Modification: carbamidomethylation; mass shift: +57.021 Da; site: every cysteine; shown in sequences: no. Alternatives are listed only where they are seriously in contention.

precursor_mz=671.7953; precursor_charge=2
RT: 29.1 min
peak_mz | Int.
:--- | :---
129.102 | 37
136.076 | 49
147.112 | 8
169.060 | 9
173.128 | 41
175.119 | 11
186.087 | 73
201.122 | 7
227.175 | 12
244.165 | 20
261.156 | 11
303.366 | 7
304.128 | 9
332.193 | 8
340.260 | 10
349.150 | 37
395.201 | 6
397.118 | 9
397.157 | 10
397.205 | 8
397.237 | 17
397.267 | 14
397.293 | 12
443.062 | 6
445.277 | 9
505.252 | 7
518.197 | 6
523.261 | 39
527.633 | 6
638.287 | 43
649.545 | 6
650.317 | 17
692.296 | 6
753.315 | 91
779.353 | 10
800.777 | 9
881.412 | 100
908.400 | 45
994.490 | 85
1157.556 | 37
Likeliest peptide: SLSM(ox)EEYDQPK (prob. 99%)
Modified residues: oxidation on M4 | Precursor mass error: +0.1 ppm | Backbone bonds with an ion: 6 of 10 | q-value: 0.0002 | Protein match: Family S33 non-peptidase homologue (S33 family) (A0A3Q0KUE1) | Residues: 317-327
Annotated peaks:
y1-H2O: 129.102
imm(Y): 136.076
y1: 147.112
a2: 173.128
b2: 201.122
y2: 244.165
y5: 650.317
y6: 779.353
y7: 908.400
Likely also present: ANYLKDDQYGR, charge 2, m/z 671.82; its peaks: y1 175.119, b2 186.087, b3 349.150, y3 395.201, y4 523.261, y5 638.287, y6 753.315, y7 881.412, y8 994.490, y9 1157.556

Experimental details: Taxonomy: Schistosoma mansoni. Experimental condition: material: esophageal fragment of adult worm; time: adult, 45 days after mouse infection. Proteolytic enzyme: trypsin. The peptides were measured on Q Exactive HF.